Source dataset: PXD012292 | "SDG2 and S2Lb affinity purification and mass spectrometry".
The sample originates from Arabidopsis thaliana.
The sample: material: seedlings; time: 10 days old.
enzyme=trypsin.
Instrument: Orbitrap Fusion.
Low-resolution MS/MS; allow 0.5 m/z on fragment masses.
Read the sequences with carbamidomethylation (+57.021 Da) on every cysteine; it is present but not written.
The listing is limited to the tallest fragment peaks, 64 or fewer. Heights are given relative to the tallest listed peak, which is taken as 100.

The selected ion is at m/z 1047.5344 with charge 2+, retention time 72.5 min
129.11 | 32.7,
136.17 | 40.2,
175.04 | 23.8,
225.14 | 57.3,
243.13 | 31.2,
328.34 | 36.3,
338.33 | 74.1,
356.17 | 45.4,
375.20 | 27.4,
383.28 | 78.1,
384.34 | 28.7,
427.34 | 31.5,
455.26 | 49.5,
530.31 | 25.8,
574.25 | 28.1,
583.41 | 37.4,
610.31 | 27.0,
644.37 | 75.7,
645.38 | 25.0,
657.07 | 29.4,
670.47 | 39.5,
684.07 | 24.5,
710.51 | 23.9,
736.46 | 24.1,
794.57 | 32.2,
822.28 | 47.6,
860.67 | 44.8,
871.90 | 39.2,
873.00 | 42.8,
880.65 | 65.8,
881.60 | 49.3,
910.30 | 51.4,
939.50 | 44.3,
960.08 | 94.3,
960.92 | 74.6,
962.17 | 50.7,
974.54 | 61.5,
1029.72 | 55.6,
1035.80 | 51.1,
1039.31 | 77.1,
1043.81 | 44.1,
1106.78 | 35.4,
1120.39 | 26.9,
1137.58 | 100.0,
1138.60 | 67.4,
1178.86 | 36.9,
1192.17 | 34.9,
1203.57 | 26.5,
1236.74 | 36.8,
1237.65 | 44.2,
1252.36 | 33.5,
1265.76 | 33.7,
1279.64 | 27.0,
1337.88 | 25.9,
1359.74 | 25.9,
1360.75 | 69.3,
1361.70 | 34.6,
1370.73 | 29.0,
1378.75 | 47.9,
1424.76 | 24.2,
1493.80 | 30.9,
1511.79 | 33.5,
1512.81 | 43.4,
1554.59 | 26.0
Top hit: [Acetyl]-VTIVQSSTVYNDTPATIDK, medium; or [Acetyl]-VTIVQSSTVYNDTPATLDK, very low
Mass alone cannot separate the I and L versions.
Measured neutral mass: 2093.054 Da
Identified fragments, taking the likeliest candidate:
| m/z | ion |
|---|---|
| 129.11 | y1-H2O |
| 136.17 | imm. Y |
| 225.14 | b2-H2O |
| 243.13 | b2 |
| 328.34 | a3 |
| 356.17 | b3 |
| 375.20 | y3 |
| 427.34 | a4 |
| 455.26 | b4 |
| 530.31 | y5-NH3 |
| 583.41 | b5 |
| 644.37 | y6 |
| 645.38 | y6 M+1 |
| 670.47 | b6 |
| 939.50 | b9-H2O |
| 974.54 | y9 |
| 1137.58 | y10 |
| 1138.60 | y10 M+1 |
| 1236.74 | y11 |
| 1424.76 | y13 |
| 1511.79 | y14 |